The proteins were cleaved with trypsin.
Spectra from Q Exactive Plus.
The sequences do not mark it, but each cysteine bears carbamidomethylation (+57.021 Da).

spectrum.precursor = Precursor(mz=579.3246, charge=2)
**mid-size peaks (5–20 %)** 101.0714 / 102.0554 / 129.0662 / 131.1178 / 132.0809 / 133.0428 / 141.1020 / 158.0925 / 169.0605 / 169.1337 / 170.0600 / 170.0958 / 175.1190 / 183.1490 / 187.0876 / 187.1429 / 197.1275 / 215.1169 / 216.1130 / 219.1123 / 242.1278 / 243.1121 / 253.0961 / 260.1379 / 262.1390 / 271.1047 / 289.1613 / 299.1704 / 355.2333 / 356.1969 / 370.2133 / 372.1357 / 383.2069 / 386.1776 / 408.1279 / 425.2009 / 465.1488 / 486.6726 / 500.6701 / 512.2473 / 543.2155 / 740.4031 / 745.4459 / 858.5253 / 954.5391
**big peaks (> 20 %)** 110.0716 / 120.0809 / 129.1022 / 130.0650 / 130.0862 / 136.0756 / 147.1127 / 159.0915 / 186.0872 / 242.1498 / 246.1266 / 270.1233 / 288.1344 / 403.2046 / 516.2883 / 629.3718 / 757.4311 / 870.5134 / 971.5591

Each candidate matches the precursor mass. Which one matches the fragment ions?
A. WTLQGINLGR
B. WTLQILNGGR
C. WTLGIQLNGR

Option B.

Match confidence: 0.99
Interpreted peaks: {"101.0714": "immonium Q", "158.0925": "y1-NH3", "159.0915": "immonium W", "175.1190": "y1", "242.1498": "internal-LQ", "260.1379": "a2", "270.1233": "b2-H2O", "288.1344": "b2", "289.1613": "y3", "355.2333": "internal-LQI", "383.2069": "b3-H2O", "386.1776": "y4-NH3", "403.2046": "y4", "512.2473": "b4-NH3", "516.2883": "y5", "629.3718": "y6", "740.4031": "y7-NH3", "757.4311": "y7", "870.5134": "y8", "954.5391": "y9-NH3", "971.5591": "y9"}